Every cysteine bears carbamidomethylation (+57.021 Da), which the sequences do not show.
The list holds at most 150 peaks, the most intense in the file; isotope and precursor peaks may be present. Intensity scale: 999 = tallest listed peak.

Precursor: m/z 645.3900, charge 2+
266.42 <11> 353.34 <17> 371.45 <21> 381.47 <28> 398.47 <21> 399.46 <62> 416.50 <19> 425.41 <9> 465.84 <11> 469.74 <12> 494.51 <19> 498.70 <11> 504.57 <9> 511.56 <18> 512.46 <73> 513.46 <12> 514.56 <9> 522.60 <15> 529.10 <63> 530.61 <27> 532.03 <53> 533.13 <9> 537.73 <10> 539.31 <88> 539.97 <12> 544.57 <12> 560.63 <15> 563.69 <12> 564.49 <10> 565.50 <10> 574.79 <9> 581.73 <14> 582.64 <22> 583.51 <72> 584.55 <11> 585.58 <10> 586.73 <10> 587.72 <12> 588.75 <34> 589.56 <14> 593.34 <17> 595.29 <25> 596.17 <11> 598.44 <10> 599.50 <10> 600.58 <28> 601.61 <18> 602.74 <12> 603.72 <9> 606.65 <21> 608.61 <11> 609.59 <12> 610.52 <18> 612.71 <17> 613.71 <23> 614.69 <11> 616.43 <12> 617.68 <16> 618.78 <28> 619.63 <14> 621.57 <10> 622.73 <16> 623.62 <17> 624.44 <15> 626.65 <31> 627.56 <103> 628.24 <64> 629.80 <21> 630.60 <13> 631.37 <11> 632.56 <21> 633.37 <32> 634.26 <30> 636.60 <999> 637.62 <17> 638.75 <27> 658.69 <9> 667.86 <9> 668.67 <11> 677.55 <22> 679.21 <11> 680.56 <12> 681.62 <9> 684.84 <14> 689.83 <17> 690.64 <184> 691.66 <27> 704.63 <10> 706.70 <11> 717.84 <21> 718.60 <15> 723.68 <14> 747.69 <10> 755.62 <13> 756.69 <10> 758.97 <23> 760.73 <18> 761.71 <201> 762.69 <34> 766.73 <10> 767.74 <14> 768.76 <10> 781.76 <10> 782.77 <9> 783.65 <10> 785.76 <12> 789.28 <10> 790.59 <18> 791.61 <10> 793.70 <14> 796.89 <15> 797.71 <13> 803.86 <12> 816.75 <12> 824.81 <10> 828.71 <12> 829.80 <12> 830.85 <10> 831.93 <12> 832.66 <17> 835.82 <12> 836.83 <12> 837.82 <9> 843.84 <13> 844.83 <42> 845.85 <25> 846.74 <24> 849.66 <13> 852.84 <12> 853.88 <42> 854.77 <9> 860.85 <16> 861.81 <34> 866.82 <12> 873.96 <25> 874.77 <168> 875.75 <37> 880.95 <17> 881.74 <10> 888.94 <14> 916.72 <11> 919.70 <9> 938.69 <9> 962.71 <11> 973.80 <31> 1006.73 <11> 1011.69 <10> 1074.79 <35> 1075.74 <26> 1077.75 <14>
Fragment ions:
m/z 690.64: y6+
m/z 761.71: y7+
m/z 874.77: y8+
m/z 973.80: y9+
m/z 1074.79: y10+
m/z 600.58: b6+
m/z 398.47: b4-H2O+
m/z 399.46: b4-NH3+
m/z 512.46: b5-NH3+
m/z 582.64: b6-H2O+
m/z 583.51: b6-NH3+
m/z 636.60: p-H2O++
m/z 513.46: b5-NH3+ isotope
m/z 584.55: b6-NH3+ isotope
m/z 691.66: y6+ isotope
m/z 762.69: y7+ isotope
m/z 875.75: y8+ isotope
m/z 1075.74: y10+ isotope
First choice: QSTVLAPVIDLK[Label:13C(6)] (prob. 0.99)
PTMs: a heavy SILAC label on K12
Monoisotopic mass: 1288.7698 Da
Mass error: -3.4 ppm
Cleavages seen: 5 of 11
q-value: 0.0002
Source protein: Splicing factor 45 (RBM17, Q96I25)
Protein positions: 47-58
Organism: Homo sapiens

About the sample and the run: Sample species: Homo sapiens. Conditions of this sample: strain: HCT116; material: cells; treatment: anti-FLAG immunoprecipitation (iChIP of p16INK4A locus). Proteins were digested with trypsin. Fragmentation by CID; spectra measured on LTQ Orbitrap Velos. Fragment masses are of low resolution, good to about 0.5 m/z.